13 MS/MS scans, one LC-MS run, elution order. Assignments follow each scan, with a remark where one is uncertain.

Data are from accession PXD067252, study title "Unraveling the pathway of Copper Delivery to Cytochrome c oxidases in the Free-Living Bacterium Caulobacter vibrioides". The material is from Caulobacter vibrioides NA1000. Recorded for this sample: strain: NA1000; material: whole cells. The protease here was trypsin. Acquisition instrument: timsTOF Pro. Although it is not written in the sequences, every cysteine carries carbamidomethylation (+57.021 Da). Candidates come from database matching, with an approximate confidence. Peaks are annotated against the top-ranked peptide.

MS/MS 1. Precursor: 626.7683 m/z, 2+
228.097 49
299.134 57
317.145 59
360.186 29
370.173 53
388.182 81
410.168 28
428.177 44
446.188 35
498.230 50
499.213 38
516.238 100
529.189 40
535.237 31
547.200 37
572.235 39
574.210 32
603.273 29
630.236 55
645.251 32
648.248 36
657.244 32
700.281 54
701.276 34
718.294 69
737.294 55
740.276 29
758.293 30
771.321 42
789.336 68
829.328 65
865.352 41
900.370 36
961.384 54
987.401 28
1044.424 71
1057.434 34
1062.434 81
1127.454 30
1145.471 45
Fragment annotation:
535.237	y6
737.294	y8 +SD
865.352	y9 +Q
317.145	b4
388.182	b5 +A
516.238	b6 +Q
603.273	b7 +S
718.294	b8 +D
789.336	b9 +A
961.384	b11 +GD
1062.434	b12 +T
446.188	y5-H2O
228.097	b3-H2O
299.134	b4-H2O
370.173	b5-H2O
498.230	b6-H2O
499.213	b6-NH3
701.276	b8-NH3
771.321	b9-H2O
829.328	b10-NH3
1044.424	b12-H2O
1145.471	b13-H2O
360.186	a5
Proposed peptide: ASSAAQSDAGDTTA
ID confidence: 99%
Competing matches: none close
Explained intensity: 67%
Bonds covered: 8 of 13
Protein: Large ribosomal subunit protein bL25 (rplY, B8GZU9)
Precursor neutral mass: 1251.522 Da
Order not shown by the fragments: A1-A4, G10-D11, T13-A14

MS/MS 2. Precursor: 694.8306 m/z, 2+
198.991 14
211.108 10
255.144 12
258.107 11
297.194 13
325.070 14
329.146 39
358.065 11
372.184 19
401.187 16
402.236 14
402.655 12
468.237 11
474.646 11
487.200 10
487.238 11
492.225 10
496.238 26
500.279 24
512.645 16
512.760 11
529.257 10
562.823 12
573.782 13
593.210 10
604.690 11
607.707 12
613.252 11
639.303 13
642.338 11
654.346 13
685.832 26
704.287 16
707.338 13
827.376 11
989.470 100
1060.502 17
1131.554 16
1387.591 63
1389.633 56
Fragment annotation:
402.236	y4
707.338	y7 +SSM
989.470	y10 +PNA
1060.502	y11 +A
1131.554	y12 +A
258.107	b3 +ADA
329.146	b4 +A
685.832	precursor-H2O 2+
Proposed peptide: ADAAAPNASSMPSAK
ID confidence: 90%
Competing matches: none close
Explained intensity: 31%
Bonds covered: 5 of 14
Protein: Flagellar biosynthesis protein FlhA (flhA, Q03845)
Precursor neutral mass: 1387.647 Da
Order not shown by the fragments: A1-A3, P6-A8, S9-M11, P12-K15

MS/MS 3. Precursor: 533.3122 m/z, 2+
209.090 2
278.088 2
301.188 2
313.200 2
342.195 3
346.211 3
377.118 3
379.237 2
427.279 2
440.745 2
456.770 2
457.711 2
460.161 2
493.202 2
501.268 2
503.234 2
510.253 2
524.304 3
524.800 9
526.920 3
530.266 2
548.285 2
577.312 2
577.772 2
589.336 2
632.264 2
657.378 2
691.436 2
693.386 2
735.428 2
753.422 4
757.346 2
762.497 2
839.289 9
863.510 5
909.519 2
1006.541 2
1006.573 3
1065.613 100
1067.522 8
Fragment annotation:
753.422	y7
909.519	y9 +GV
313.200	b3 +RGV
691.436	b7
346.211	b7 2+
735.428	y7-H2O
524.304	precursor-H2O 2+
524.800	precursor-NH3 2+
Proposed peptide: RGVPPIAAER
ID confidence: 90%
Competing matches: none close
Explained intensity: 13%
Bonds covered: 3 of 9
Protein: NADP-dependent malic enzyme (CCNA_02704, A0A0H3CCV7)
Precursor neutral mass: 1064.610 Da
Order not shown by the fragments: G2-V3, P4-A7, A8-R10

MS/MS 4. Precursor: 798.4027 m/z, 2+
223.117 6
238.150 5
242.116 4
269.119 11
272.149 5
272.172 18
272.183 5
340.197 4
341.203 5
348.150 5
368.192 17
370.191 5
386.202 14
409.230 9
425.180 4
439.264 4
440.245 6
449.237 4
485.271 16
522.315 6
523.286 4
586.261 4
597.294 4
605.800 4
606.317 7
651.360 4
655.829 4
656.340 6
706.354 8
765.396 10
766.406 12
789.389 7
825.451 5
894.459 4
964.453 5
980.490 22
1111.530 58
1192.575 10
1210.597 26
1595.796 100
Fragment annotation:
272.172	y2 +PR
409.230	y3 +H
522.315	y4 +I
651.360	y5 +E
765.396	y6 +N
980.490	y8 +SQ
1111.530	y9 +M
1210.597	y10 +V
605.800	y10 2+
386.202	b4
485.271	b5 +V
597.294	y10-NH3 2+
368.192	b4-H2O
789.389	precursor-H2O 2+
1595.796	precursor
Proposed peptide: GQTVVMSQNEIHPR
ID confidence: 99%
Competing matches: none close
Explained intensity: 69%
Bonds covered: 8 of 13
Protein: Flagellar biosynthesis protein FlhA (flhA, Q03845)
Precursor neutral mass: 1594.791 Da
Order not shown by the fragments: G1-V4, S7-Q8, P13-R14

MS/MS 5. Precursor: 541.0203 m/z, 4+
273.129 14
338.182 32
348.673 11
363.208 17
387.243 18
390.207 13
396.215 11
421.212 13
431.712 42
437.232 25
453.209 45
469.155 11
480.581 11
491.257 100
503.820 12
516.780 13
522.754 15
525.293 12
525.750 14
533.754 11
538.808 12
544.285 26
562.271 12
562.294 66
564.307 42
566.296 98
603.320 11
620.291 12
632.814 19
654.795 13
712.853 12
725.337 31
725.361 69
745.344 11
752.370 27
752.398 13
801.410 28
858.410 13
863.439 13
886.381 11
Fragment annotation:
390.207	y3 +TNR
491.257	y4 +T
562.294	y5 +A
725.361	y6 +Y
396.215	b8 2+
544.285	y5-H2O
745.344	y12-H2O 2+
Proposed peptide: FPGIAAPHKEDICYATTNR
ID confidence: 90%
Competing matches: none close
Explained intensity: 30%
Bonds covered: 5 of 18
Protein: 4-hydroxy-3-methylbut-2-enyl diphosphate reductase (ispH, Q9A345)
Precursor neutral mass: 2160.052 Da
Order not shown by the fragments: F1-H8, K9-C13, T17-R19

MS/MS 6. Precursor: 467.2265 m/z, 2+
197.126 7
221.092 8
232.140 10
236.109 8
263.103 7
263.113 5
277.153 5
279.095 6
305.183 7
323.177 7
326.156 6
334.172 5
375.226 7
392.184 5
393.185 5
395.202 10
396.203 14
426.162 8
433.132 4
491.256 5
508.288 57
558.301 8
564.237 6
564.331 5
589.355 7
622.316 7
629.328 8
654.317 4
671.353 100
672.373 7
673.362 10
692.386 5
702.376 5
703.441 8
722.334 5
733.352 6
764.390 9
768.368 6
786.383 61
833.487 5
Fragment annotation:
232.140	y2 +GR
395.202	y3 +Y
508.288	y4 +L
671.353	y5 +Y
786.383	y6 +D
263.103	b2 +FD
426.162	b3 +Y
491.256	y4-NH3
654.317	y5-NH3
768.368	y6-H2O
221.092	int YG
277.153	int YL
392.184	int DYL
Proposed peptide: FDYLYGR
ID confidence: 99%
Competing matches: none close
Explained intensity: 61%
Bonds covered: 5 of 6
Protein: Aminopeptidase N (CCNA_03680, A0A0H3CCT8)
Precursor neutral mass: 932.438 Da
Order not shown by the fragments: G6-R7

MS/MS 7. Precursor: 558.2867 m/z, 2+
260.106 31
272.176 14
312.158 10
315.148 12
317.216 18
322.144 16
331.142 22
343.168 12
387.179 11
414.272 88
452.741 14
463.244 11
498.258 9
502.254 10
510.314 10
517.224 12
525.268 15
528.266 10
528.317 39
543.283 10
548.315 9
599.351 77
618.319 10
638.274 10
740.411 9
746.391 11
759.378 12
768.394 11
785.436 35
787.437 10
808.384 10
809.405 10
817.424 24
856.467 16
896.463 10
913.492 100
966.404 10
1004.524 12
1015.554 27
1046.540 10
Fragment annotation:
317.216	y3 +GLK
414.272	y4 +P
528.317	y5 +N
599.351	y6 +A
785.436	y7 +W
856.467	y8 +A
913.492	y9 +G
260.106	b3 +AMG
331.142	b4 +A
517.224	b5 +W
768.394	y7-NH3
896.463	y9-NH3
315.148	int GAW
Proposed peptide: AMGAWANPGLK
ID confidence: 99%
Competing matches: none close
Explained intensity: 59%
Bonds covered: 7 of 10
Protein: Single-stranded-DNA-specific exonuclease RecJ (recJ, A0A0H3C6L4)
Precursor neutral mass: 1114.559 Da
Order not shown by the fragments: A1-M2, G9-K11

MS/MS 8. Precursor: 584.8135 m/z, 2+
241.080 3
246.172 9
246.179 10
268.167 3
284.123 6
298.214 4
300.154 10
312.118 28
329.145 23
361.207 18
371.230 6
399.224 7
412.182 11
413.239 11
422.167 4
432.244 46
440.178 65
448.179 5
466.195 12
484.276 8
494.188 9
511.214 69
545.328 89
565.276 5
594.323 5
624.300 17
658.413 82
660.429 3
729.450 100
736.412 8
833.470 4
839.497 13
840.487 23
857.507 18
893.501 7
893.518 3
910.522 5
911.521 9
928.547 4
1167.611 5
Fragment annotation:
545.328	y5
658.413	y6 +I
511.214	b5
624.300	b6 +I
911.521	y9-H2O
494.188	b5-NH3
300.154	int DIA
399.224	int VDIA
Proposed peptide: (pyro)-QQGVDIAVDLK
ID confidence: 60%
Competing matches: none close
Precursor neutral mass: 1167.612 Da

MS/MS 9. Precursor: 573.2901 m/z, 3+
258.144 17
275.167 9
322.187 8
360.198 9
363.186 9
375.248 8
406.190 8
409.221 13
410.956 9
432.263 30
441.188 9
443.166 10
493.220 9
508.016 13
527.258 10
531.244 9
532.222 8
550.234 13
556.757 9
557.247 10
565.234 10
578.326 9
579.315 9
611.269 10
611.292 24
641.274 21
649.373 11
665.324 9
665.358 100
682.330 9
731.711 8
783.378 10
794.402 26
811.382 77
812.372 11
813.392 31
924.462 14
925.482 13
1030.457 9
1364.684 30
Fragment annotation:
275.167	y2 +QK
578.326	y5 +FGV
665.358	y6 +S
794.402	y7 +E
409.221	b4
611.292	b6 +MA
682.330	b7 +A
811.382	b8 +E
406.190	b8 2+
924.462	b9 +L
527.258	b10 2+ +E
258.144	y2-NH3
783.378	a8
441.188	int THMA
Proposed peptide: AVTHMAAELESFGVQK
ID confidence: 99%
Competing matches: none close
Explained intensity: 50%
Bonds covered: 8 of 15
Protein: 3-methylmercaptopropionyl-CoA ligase (CCNA_01382, A0A0H3C6D9)
Precursor neutral mass: 1716.848 Da
Order not shown by the fragments: A1-H4, M5-A6, F12-V14, Q15-K16

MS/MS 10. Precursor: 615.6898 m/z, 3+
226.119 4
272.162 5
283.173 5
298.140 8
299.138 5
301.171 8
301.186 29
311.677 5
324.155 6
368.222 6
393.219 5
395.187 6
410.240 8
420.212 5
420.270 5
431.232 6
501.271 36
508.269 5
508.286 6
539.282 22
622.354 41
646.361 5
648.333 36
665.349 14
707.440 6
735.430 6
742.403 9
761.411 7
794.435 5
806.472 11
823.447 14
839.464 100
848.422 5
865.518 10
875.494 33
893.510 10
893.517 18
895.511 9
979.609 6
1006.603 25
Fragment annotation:
301.186	y3 +PGK
501.271	y5 +AE
742.403	y7 +QI
839.464	y8 +P
622.354	b6
311.677	b6 2+
735.430	b7 +L
368.222	b7 2+
806.472	b8 +A
893.510	b9 +S
1006.603	b10 +I
283.173	y3-H2O
875.494	b9-H2O
707.440	a7
226.119	int PQ
272.162	int LAS
298.140	int PEA
324.155	int PPE
410.240	int PQIA
539.282	int PQIAE
Proposed peptide: KVPPEALASIPQIAEPGK
ID confidence: 90%
Competing matches: none close
Explained intensity: 68%
Bonds covered: 8 of 17
Protein: Lon protease (lon, B8GX12)
Precursor neutral mass: 1844.048 Da
Order not shown by the fragments: K1-A6, Q12-I13, A14-E15, P16-K18

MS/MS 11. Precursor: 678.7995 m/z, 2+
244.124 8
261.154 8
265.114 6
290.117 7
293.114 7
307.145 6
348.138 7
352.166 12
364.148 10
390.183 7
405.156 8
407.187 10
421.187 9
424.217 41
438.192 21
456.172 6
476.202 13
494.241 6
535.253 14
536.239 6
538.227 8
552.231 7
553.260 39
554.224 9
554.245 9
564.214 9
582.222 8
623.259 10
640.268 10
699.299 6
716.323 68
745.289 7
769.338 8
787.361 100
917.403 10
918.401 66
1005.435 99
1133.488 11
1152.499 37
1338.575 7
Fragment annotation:
261.154	y2 +NK
424.217	y3 +Y
553.260	y4 +E
716.323	y5 +Y
787.361	y6 +A
918.401	y7 +M
1005.435	y8 +S
1152.499	y9 +F
352.166	b3 +GFF
407.187	y3-NH3
535.253	y4-H2O
536.239	y4-NH3
699.299	y5-NH3
421.187	b4-H2O
552.231	b5-H2O
623.259	b6-H2O
290.117	int SMA
293.114	int YE
364.148	int AYE
456.172	int YEY
Proposed peptide: GFFSMAYEYNK
ID confidence: 99%
Competing matches: none close
Explained intensity: 76%
Bonds covered: 8 of 10
Protein: TonB-dependent outer membrane receptor (CCNA_01155, A0A0H3C8S1)
Precursor neutral mass: 1355.584 Da
Order not shown by the fragments: G1-F2, N10-K11

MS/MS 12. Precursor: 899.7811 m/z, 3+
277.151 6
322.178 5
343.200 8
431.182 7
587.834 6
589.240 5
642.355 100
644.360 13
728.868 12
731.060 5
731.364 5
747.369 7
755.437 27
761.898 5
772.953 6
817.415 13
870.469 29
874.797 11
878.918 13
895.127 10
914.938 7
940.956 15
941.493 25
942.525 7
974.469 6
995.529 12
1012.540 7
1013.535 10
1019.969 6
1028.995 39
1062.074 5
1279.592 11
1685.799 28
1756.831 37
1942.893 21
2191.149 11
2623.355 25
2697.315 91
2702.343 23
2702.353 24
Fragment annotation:
642.355	y6
755.437	y7 +L
870.469	y8 +D
941.493	y9 +A
1012.540	y10 +A
940.956	y18 2+
277.151	b2 +YL
817.415	b7
1685.799	b15
1756.831	b16 +A
878.918	b16 2+
1942.893	b18 +AD
995.529	y10-NH3
1019.969	b19-NH3 2+
2697.315	precursor
Proposed peptide: YLKPEDAPPDLTDTEAADLPADLAR
ID confidence: 90%
Competing matches: none close
Explained intensity: 61%
Bonds covered: 7 of 24
Protein: Conserved hypothetical cytosolic protein (CCNA_02249, A0A0H3C9C8)
Precursor neutral mass: 2696.321 Da
Order not shown by the fragments: Y1-L2, K3-A7, P8-E15, P20-R25

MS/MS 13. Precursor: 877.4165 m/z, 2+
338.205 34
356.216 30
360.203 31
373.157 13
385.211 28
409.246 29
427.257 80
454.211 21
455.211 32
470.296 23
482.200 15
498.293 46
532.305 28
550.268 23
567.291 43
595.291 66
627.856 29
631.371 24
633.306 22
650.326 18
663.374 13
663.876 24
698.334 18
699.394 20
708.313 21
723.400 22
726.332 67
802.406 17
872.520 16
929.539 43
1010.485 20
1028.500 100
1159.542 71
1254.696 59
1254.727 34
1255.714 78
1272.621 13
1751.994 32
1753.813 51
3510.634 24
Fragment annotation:
360.203	y3 +ANR
802.406	y7
1028.500	y9 +PE
1159.542	y10 +M
1272.621	y11 +L
482.200	b5
595.291	b6 +L
726.332	b7 +M
1010.485	y9-H2O
708.313	b7-H2O
454.211	a5
567.291	a6
698.334	a7
1753.813	precursor
385.211	int EALA
Proposed peptide: GGYGFLMPEEEALANR
ID confidence: 90%
Competing matches: none close
Explained intensity: 42%
Bonds covered: 5 of 15
Protein: DNA topoisomerase 4 subunit A (parC, O54478)
Precursor neutral mass: 1752.818 Da
Order not shown by the fragments: G1-F5, P8-E9, E10-L13, A14-R16